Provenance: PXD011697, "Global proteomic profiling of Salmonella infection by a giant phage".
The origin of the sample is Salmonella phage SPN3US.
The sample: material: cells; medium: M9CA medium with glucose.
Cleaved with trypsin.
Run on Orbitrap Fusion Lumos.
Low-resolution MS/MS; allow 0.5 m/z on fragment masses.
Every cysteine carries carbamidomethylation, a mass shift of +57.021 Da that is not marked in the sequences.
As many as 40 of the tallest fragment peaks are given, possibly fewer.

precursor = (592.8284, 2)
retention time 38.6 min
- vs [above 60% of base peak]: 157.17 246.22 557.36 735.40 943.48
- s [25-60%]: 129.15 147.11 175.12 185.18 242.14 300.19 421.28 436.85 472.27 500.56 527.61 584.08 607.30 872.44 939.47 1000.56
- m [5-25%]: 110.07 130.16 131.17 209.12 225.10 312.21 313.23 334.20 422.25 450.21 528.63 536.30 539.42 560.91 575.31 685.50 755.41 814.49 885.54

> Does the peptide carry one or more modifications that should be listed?
No modification to report.

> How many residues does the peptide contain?
It has 11 residues.

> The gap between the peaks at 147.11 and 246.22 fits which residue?
The match is valine (V): gap 99.11, residue mass 99.07.

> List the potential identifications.
ALDAEKPVDVK
Est. probability: 0.99

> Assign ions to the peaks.
129.15  y1-H2O
147.11  y1
157.17  a2
185.18  b2
246.22  y2
300.19  b3
334.20  y6-H2O++
539.42  y5-H2O
557.36  y5
584.08  p-H2O++
685.50  y6
814.49  y7
885.54  y8
939.47  b9
1000.56  y9

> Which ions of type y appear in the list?
y1, y2, y5, y6, y7, y8 and y9.

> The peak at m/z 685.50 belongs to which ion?
m/z: 685.50 | Ion: y6 | Description: the last 6 residues (KPVDVK), charge 1+

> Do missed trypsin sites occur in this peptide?
Count: 0.